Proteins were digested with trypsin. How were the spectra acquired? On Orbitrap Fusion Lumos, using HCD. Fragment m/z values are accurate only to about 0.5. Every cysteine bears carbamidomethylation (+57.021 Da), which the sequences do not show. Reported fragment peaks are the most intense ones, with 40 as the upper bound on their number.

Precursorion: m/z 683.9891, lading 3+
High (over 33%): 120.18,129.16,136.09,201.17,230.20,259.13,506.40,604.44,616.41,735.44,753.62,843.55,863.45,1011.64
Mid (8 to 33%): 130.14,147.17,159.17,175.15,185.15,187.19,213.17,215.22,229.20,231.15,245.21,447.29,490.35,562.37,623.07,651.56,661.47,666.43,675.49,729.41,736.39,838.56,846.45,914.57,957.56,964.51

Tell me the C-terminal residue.
Arginine [R].

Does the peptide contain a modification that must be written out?
No modification to report.

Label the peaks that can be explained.
159.17 [W immonium], 175.15 [y(1)], 213.17 [b(2)-NH3], 230.20 [b(2)], 490.35 [y(3)], 604.44 [y(4)], 661.47 [y(10)²⁺], 729.41 [b(6)], 735.44 [y(5)], 736.39 [y(5) 13C], 846.45 [y(6)-NH3], 863.45 [y(6)], 957.56 [b(8)], 964.51 [y(7)]

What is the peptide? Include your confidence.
{"TKLEQELDETQMNWER": 0.99}

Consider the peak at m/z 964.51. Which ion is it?
The ion y(7) gives the peak at m/z 964.51; it corresponds to the last 7 residues (TQMNWER), charge 1+.

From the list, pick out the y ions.
y1, y3, y4, y5, y6, y7 and y10.

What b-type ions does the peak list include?
b2, b6 and b8.

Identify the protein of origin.
Myosin heavy chain (A0A913XA98), residues 1011 to 1026 (other genes whose proteins hold it: 1).